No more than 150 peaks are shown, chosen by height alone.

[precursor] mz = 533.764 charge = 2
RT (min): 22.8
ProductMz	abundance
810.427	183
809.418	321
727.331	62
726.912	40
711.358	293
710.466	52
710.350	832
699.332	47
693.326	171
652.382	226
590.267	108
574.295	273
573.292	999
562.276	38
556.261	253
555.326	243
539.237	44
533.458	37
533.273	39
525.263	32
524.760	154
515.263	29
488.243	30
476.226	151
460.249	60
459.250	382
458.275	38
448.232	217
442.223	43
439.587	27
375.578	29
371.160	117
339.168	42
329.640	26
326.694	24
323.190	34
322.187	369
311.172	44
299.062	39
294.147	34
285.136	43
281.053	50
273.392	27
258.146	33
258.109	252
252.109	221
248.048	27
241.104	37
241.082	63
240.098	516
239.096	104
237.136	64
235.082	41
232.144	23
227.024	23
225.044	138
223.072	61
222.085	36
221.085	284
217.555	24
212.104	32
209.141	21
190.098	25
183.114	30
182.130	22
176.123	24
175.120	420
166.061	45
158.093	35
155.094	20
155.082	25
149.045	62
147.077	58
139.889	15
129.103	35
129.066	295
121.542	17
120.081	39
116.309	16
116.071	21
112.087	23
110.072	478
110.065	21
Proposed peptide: EQVHNHFR
Confidence: 0.99
Mods: none
Formula: C46H67N17O13
Calculated monoisotopic mass: 1065.5104 Da
Intensity explained: 69%
Backbone bonds with an ion: 6 of 7
Protein: TBC1 domain family member 22B (TBC1D22B, Q9NU19)
Location: 389-396
Species: Homo sapiens
Measured neutral mass: 1065.513 Da
Stretches of unproven order: E1-Q2
Ion assignments:
imm H	110.072
imm R-NH3	112.087
imm F	120.081
y1-NH3	158.093
y1	175.120
y1 isotope	176.123
int(VH-CO)	209.141
int(VH)	237.136
b2-H2O	240.098
b2-NH3	241.082
b2-H2O isotope	241.104
int(HN)	252.109
b2	258.109
int(HF)	285.136
y2	322.187
y2 isotope	323.190
b3-H2O	339.168
y3-NH3	442.223
y3	459.250
b4-H2O	476.226
precursor-H2O++	524.760
precursor-H2O++ isotope	525.263
y4-NH3	556.261
y4	573.292
y4 isotope	574.295
b5-H2O	590.267
y5-NH3	693.326
y5	710.350
y5 isotope	711.358
b6-H2O	727.331
y6	809.418
y6 isotope	810.427

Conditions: Sample: Homo sapiens. Fragmentation by HCD.